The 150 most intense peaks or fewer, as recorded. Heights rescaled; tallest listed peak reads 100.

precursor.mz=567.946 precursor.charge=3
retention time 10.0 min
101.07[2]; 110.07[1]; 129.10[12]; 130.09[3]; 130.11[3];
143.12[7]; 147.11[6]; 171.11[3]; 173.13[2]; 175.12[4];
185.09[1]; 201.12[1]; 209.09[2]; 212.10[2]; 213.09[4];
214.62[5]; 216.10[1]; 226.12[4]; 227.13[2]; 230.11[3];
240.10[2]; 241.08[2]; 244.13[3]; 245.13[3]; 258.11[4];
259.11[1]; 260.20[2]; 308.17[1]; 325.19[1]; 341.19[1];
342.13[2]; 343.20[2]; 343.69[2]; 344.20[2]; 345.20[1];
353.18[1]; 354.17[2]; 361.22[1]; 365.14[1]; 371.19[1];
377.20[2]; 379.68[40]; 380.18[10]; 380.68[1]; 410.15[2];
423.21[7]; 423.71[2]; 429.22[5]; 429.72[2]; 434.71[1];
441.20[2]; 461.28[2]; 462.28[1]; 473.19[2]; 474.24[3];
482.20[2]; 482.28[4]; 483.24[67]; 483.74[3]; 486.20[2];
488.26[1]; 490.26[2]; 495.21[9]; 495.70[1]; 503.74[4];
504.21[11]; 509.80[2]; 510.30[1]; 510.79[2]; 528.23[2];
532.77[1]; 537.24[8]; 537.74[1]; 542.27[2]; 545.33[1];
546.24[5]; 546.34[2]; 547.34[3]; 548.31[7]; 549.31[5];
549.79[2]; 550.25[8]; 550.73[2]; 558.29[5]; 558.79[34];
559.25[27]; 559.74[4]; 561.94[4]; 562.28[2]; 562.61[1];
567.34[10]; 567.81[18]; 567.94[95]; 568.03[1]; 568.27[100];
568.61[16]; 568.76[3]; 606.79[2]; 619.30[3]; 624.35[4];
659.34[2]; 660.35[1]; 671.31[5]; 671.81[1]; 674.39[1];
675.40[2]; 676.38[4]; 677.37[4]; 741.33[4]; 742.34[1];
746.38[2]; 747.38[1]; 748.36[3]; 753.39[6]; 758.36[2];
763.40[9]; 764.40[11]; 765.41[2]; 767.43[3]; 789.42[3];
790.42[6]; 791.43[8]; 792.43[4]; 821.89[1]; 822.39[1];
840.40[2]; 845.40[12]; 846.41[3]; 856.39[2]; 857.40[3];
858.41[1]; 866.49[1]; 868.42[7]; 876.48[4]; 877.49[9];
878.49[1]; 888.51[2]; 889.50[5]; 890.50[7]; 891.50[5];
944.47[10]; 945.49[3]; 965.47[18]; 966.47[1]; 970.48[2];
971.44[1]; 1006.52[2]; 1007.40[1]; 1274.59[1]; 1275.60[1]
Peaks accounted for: 175.12 [y1 +R], 361.22 [y3 +VS], 490.26 [y4 +E], 748.36 [y6 +EE], 845.40 [y7 +P], 423.21 [y7 2+], 944.47 [y8 +V], 1274.59 [y12], 214.62 [b3 2+ +RRD], 758.36 [b7], 379.68 [b7 2+], 429.22 [b8 2+ +V], 542.27 [b10 2+ +PE], 606.79 [b11 2+ +E], 671.31 [b12 2+ +E], 741.33 [b7-NH3], 840.40 [b8-NH3], 561.94 [p-H2O 3+], 567.94 [p 3+], 216.10 [int SGA], 441.20 [int DVPE], 380.18 [b7 2+ iso1], 380.68 [b7 2+ iso2], 423.71 [y7 2+ iso1], 429.72 [b8 2+ iso1], 562.28 [p-H2O 3+ iso1], 562.61 [p-H2O 3+ iso2], 671.81 [b12 2+ iso1], 742.34 [b7-NH3 iso1], 846.41 [y7 iso1], 1275.60 [y12 iso1]
ID: RRDSGADVPEEEVSR
Reliability: 99%
Calculated monoisotopic mass: 1700.8078 Da | Share of listed intensity explained: 27% | Bond coverage: 8 of 14 | Protein match: Uncharacterized protein (DVU_0975, Q72DF4) | Location: 6-20 | Protein's organism: Nitratidesulfovibrio vulgaris | Precursor neutral mass: 1700.816 Da
Probably co-isolated: AVPDESAYKR, charge 2, m/z 568.29; its peaks: 171.11 [b2], 624.35 [y5], 753.39 [y6], 868.42 [y7], 965.47 [y8]

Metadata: Species in the dataset: Nitratidesulfovibrio vulgaris str. Hildenborough and Methanococcus maripaludis S2. Conditions of this sample: material: whole cells; medium: CCMA medium, anaerobic, 37 °C; time: stationary phase. Protease: trypsin. Acquisition: HCD on Orbitrap Exploris 480.